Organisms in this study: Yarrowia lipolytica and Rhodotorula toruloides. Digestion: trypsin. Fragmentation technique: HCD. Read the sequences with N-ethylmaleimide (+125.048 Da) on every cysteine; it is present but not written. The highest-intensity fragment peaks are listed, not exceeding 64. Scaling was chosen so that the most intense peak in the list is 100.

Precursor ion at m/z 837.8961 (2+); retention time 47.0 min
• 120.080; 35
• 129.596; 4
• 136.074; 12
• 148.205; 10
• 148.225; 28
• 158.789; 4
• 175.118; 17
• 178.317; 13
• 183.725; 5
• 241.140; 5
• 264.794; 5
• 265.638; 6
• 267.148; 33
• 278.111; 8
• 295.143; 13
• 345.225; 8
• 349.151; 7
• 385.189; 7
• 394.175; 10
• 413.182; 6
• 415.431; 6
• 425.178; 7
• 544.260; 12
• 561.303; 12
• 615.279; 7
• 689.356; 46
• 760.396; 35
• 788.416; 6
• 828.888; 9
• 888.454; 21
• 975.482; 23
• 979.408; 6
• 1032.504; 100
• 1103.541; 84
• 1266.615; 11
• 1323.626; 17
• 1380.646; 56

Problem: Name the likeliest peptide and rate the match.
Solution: FFGGYAGSQAGASEAVR (near certain, 99%)

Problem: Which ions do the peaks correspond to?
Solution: 175.118 [y1+], 345.225 [y3+], 561.303 [y5+], 689.356 [y7+], 760.396 [y8+], 888.454 [y9+], 975.482 [y10+], 1032.504 [y11+], 1103.541 [y12+], 1266.615 [y13+], 1323.626 [y14+], 1380.646 [y15+], 295.143 [b2+], 267.148 [a2+], 828.888 [p-H2O++], 278.111 [internal GGY], 349.151 [internal GGYA], 425.178 [internal FGGY], 120.080 [imm. F], 136.074 [imm. Y]

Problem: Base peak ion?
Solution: m/z 1032.504: y11+, the last 11 residues (GSQAGASEAVR), charge 1+.

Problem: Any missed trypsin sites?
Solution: The peptide contains none.

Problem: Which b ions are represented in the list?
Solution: b2.

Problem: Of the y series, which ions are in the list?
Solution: y1, y3, y5, y7, y8, y9, y10, y11, y12, y13, y14 and y15.